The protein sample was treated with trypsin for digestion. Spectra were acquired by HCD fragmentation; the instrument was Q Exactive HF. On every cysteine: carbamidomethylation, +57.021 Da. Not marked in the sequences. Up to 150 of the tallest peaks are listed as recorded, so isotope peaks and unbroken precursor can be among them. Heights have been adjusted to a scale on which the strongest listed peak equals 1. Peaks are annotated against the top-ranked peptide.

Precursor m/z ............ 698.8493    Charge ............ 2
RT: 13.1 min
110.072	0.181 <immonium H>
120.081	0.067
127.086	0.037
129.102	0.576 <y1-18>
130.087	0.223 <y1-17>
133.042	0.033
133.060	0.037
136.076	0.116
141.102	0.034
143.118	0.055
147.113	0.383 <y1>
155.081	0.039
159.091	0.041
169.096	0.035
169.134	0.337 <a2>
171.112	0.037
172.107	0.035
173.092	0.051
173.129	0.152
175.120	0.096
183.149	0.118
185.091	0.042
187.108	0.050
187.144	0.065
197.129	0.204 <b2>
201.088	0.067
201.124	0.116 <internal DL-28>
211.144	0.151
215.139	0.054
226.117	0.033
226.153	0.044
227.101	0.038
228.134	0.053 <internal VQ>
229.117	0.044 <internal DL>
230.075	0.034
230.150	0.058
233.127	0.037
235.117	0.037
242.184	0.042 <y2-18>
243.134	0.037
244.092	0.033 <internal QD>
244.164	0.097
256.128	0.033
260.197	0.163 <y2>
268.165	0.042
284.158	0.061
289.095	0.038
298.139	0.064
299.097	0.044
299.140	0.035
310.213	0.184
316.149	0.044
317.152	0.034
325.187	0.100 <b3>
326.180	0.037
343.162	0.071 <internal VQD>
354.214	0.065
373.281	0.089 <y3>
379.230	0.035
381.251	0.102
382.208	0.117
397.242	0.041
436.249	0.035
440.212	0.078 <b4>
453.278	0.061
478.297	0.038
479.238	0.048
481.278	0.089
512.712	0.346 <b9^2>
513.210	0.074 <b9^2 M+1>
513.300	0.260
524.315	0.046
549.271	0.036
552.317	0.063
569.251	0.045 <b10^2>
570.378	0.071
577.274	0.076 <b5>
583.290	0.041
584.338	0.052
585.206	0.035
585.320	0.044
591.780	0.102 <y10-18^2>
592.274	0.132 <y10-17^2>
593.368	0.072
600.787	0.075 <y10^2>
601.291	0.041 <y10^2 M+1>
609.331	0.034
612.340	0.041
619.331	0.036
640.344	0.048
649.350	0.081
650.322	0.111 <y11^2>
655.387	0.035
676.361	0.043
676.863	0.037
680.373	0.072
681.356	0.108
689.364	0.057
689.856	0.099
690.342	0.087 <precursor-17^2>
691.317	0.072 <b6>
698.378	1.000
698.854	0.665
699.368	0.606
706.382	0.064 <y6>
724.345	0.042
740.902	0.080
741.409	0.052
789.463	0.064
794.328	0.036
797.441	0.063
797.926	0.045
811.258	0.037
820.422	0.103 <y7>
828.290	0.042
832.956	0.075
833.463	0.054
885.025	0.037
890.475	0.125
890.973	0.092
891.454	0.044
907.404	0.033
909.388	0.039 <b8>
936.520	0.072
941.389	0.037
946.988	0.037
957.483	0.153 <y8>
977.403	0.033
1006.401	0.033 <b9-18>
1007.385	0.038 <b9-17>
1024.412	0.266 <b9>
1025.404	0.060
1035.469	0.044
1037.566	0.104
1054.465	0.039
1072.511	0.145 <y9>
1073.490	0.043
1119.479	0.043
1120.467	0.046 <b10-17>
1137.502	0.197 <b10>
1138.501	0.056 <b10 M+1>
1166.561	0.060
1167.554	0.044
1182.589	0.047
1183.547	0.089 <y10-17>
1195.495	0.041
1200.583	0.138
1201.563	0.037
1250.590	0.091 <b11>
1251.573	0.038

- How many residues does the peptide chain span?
  Residues: 12.

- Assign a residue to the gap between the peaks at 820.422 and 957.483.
  The spacing comes out at 137.061. That corresponds to histidine (H), residue mass 137.059.

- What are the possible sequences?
  - PVQDHNSMDLLK (99%)